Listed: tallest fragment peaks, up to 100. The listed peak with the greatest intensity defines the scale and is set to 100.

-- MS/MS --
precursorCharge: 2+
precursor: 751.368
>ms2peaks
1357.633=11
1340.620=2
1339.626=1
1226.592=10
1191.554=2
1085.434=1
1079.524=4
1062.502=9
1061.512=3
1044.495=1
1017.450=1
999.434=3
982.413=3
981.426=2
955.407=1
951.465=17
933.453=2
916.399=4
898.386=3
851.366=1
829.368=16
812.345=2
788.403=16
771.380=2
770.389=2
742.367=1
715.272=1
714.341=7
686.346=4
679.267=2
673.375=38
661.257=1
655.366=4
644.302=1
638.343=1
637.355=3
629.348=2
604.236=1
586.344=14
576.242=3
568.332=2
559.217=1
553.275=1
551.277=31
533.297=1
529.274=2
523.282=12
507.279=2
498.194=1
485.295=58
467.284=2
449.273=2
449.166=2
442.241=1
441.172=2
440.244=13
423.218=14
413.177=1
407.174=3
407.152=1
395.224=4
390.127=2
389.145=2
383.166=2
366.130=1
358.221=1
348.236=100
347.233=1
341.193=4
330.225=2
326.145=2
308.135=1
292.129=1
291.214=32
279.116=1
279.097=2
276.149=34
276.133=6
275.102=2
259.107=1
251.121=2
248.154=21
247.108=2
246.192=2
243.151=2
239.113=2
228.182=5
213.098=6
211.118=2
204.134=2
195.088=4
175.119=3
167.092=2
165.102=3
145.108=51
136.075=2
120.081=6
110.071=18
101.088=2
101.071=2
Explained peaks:
| m/z | ion |
|---|---|
| 101.071 | imm(Q) |
| 110.071 | imm(H) |
| 120.081 | imm(F) |
| 136.075 | imm(Y) |
| 145.108 | cleaved tag |
| 167.092 | HG-CO internal |
| 195.088 | HG internal |
| 211.118 | TH-CO internal |
| 239.113 | TH internal |
| 248.154 | a1+ |
| 276.133 | FQ internal |
| 276.149 | b1+ |
| 279.097 | YD internal |
| 291.214 | y1+ |
| 292.129 | QY internal |
| 308.135 | STH-H2O internal |
| 326.145 | STH internal |
| 330.225 | y2-H2O+ |
| 348.236 | y2+ |
| 366.130 | YDS internal |
| 383.166 | STHG internal |
| 395.224 | a2+ |
| 423.218 | b2+ |
| 441.172 | DSTH internal |
| 467.284 | y3-H2O+ |
| 485.295 | y3+ |
| 523.282 | a3+ |
| 551.277 | b3+ |
| 568.332 | y4-H2O+ |
| 586.344 | y4+ |
| 655.366 | y5-H2O+ |
| 673.375 | y5+ |
| 686.346 | a4+ |
| 714.341 | b4+ |
| 742.367 | parent-H2O++ |
| 770.389 | y6-H2O+ |
| 771.380 | y6-NH3+ |
| 788.403 | y6+ |
| 812.345 | b5-NH3+ |
| 829.368 | b5+ |
| 898.386 | b6-H2O+ |
| 916.399 | b6+ |
| 933.453 | y7-H2O+ |
| 951.465 | y7+ |
| 999.434 | b7-H2O+ |
| 1017.450 | b7+ |
| 1061.512 | y8-H2O+ |
| 1062.502 | y8-NH3+ |
| 1079.524 | y8+ |
| 1226.592 | y9+ |
Proposed sequence: [+144.1021]-MFQYDSTHGK[+144.1021]
Reliability: high, 99%
Explained intensity: 83%; Cleavages seen: 9 of 9; Order not shown by the fragments: none

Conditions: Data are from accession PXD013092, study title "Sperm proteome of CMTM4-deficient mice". Organism of origin: Mus musculus. The sample: material: sperm; itraq mix: Cmtm4 knockout and wild type. Digestion: trypsin. Instrument | Q Exactive.